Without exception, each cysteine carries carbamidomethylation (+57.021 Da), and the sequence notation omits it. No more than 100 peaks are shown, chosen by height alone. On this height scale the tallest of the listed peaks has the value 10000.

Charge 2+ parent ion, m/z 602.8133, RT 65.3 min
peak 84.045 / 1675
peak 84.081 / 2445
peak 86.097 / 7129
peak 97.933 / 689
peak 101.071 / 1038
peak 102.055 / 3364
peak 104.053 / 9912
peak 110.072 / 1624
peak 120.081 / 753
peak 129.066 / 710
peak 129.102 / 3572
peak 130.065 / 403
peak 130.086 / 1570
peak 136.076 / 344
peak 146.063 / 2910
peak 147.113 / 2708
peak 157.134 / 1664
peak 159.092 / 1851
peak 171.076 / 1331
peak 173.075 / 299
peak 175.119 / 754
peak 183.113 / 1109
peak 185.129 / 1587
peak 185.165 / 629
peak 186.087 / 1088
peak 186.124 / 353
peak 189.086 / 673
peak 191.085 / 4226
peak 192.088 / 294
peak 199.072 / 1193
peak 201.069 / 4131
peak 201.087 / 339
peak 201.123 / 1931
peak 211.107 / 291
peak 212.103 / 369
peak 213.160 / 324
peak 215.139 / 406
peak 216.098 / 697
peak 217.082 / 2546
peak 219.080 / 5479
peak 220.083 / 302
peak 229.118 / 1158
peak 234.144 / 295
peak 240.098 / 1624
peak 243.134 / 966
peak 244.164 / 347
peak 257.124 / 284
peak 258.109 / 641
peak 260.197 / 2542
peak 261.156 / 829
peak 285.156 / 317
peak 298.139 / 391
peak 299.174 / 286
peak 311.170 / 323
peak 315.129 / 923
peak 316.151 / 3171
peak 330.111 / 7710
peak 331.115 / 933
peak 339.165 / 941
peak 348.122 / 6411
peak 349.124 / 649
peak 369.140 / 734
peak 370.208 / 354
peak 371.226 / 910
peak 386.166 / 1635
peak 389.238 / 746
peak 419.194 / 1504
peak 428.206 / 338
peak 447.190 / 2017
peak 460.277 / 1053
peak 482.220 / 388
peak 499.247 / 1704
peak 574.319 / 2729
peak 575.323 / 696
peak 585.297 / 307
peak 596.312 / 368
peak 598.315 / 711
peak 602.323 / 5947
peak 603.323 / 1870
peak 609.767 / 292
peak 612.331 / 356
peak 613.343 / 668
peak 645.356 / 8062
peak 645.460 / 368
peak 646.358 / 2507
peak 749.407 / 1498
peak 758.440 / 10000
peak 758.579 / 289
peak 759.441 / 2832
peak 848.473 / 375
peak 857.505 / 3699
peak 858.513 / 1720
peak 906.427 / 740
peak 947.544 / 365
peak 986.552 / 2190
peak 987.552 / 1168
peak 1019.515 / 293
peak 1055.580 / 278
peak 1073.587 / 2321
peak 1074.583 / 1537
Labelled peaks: y1 = 147.113; y2 = 260.197; y3 = 389.238; y4 = 460.277; y5 = 574.319; y6 = 645.356; y7 = 758.440; y8 = 857.505; y9 = 986.552; y10 = 1073.587; b2 = 219.080; b3 = 348.122; b4 = 447.190; y1-H2O = 129.102; y1-NH3 = 130.086; y3-H2O = 371.226; y10-H2O = 1055.580; b2-H2O = 201.069; b3-H2O = 330.111; a2 = 191.085; a4 = 419.194; internal IA-CO = 157.134; internal IA = 185.129; internal VI-CO = 185.165; internal AN = 186.087; internal SE-CO = 189.086; internal SE-H2O = 199.072; internal AE = 201.087; internal EV-CO = 201.123; internal EV-H2O = 211.107; internal VI = 213.160; internal EI-CO = 215.139; internal SE = 217.082; internal EV = 229.118; internal EI = 243.134; internal ANA = 257.124; internal SEV-H2O = 298.139; internal IAN = 299.174; internal NAE = 315.129; internal SEV = 316.151; internal IANA = 370.208; internal ANAE = 386.166; Imm-E-H2O = 84.045; Imm-K-NH3 = 84.081; Imm-L/I = 86.097; Imm-E = 102.055; Imm-M = 104.053; a2 13C = 192.088; b2 13C = 220.083; b3-H2O 13C = 331.115; b3 13C = 349.124; y5 13C = 575.323; y6 13C = 646.358; y7 13C = 759.441; y8 13C = 858.513; y9 13C = 987.552; y10 13C = 1074.583
Proposed peptide: MSEVIANAEIK, 99%
Modifications: none | Calculated monoisotopic mass: 1203.6169 Da | Share of listed intensity explained: 78% | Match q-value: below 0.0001 | Taxon: Nematostella vectensis | Observed mass: 1203.612 Da | Order not fixed by the main ion series: none

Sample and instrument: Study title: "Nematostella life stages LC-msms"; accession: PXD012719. The specimen is from Nematostella vectensis. Digestion protease: trypsin. The instrument was Q Exactive, and the fragmentation method was HCD.